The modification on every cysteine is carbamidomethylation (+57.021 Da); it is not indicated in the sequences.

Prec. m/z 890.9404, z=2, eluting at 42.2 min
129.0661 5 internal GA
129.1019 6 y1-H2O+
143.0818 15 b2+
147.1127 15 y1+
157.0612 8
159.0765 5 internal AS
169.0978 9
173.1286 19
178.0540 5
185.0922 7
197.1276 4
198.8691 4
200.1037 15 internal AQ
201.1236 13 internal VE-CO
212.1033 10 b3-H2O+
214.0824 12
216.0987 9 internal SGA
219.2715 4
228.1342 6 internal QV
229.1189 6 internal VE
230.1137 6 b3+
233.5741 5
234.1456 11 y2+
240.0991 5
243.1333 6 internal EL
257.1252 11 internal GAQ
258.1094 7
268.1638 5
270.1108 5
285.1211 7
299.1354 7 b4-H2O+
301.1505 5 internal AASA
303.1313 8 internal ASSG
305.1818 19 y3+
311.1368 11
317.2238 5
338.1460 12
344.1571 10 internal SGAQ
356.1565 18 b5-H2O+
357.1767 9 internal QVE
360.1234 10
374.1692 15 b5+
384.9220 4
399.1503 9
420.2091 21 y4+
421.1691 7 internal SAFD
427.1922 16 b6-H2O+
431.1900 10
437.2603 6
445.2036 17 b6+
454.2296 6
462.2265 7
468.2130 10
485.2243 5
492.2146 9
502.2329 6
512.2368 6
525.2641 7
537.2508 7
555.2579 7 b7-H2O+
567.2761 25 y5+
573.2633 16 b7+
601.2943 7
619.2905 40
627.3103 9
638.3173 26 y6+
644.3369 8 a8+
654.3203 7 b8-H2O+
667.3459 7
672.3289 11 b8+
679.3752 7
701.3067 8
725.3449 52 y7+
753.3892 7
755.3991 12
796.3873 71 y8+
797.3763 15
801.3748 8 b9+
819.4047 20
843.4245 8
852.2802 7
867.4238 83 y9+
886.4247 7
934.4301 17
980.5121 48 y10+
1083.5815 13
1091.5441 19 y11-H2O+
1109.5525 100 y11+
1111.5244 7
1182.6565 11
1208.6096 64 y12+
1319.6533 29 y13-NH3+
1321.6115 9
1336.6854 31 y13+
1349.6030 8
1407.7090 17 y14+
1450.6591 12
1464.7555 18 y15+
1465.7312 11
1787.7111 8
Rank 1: AASSGAQVELAASAFDASK (firm)
Molecular formula: C75H121N21O29 | Calculated monoisotopic mass: 1779.8639 Da | Matched intensity: 66% | Backbone bonds with an ion: 17 of 18 | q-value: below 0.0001 | Source protein: 3-hydroxyisobutyrate dehydrogenase (FUG_LOCUS337097, A0A2H3HR42) | Protein positions: 71-89 | Observed mass: 1779.866 Da | Order not shown by the fragments: none

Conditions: The sample was prepared from Fusarium graminearum. The sample: extract: stress granule-enriched fraction. Proteins were digested with trypsin. The instrument used was Q Exactive.